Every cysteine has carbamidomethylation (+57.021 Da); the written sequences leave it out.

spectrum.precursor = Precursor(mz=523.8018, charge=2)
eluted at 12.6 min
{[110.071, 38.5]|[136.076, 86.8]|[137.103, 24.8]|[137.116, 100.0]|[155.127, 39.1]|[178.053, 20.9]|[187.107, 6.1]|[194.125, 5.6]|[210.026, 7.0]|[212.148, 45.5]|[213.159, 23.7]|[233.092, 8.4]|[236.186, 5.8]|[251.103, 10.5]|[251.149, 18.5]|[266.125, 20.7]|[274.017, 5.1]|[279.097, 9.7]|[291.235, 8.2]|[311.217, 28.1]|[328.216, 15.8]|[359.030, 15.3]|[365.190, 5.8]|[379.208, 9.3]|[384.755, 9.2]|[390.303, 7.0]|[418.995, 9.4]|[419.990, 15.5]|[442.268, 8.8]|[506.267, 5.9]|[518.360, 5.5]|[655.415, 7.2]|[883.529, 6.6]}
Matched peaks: 155.127 -> y(1), 291.235 -> y(2), 390.303 -> y(3), 518.360 -> y(4), 655.415 -> y(5), 328.216 -> y(5)++, 384.755 -> y(6)++, 883.529 -> y(7), 442.268 -> y(7)++, 279.097 -> b(2), 137.116 -> y(1)-H2O, 251.103 -> a(2), 365.190 -> internal HQV, 379.208 -> internal LHQ, 110.071 -> imm. H, 136.076 -> imm. Y
Potential peptides:
1) YDLHQVK[+8.0142]K[+8.0142] | almost certain
Chemical formula: C35[13C]12H75N9[15N]4O13; Monoisotopic mass: 1045.5891 Da; Precursor error: -0.1 ppm; Matched intensity: 58%; Cleavages seen: 7 of 7; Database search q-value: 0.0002; Source protein: Myb-binding protein 1A (MYBBP1A, Q9BQG0); Position in protein: 119-126; Taxon: Homo sapiens; Order not fixed by the main ion series: none

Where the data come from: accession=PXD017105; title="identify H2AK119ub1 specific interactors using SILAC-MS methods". Taxonomy: Homo sapiens. The sample: strain: HEK293T; material: nuclear extract pull-down; extract: mononucleosome pull-down, in-gel digest; bait: H2AK119ub1 mononucleosome and unmodified H2A mononucleosome mixed. Proteins were cut into peptides with trypsin. Run on Q Exactive, fragmented with HCD.